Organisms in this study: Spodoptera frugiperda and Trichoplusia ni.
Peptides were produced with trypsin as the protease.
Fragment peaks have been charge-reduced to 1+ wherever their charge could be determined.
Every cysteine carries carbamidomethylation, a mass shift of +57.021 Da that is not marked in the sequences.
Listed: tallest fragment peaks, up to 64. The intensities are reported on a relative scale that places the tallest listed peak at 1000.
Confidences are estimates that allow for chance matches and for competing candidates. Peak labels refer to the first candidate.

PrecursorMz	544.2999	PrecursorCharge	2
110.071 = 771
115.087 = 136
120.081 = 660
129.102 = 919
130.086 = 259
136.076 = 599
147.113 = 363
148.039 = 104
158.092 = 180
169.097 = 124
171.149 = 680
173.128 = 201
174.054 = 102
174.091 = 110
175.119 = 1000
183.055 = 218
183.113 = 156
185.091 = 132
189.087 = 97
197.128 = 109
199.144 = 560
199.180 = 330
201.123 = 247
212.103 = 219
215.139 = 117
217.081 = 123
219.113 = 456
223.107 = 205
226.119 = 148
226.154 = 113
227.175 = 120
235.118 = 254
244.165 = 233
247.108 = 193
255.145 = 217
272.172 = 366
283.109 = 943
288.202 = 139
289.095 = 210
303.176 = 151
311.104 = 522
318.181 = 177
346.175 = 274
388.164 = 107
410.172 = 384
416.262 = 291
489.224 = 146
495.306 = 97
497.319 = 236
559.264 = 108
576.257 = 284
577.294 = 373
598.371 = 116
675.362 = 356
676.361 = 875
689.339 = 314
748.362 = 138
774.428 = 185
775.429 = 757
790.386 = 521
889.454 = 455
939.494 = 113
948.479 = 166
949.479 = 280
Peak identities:
y1	175.119
a2	171.149
b2	199.144
y7	790.386
y8	889.454
y2	272.172
y6	689.339
y5	576.257
y2-NH3	255.145
y1-NH3	158.092
y4	489.224
ID: VVVTLSGCPR, probability 99%
Precursor mass error: -0.3 ppm
Bond coverage: 7 of 9
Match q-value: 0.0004
Observed mass: 1086.585 Da
Residues whose order the peaks leave open: G7-C8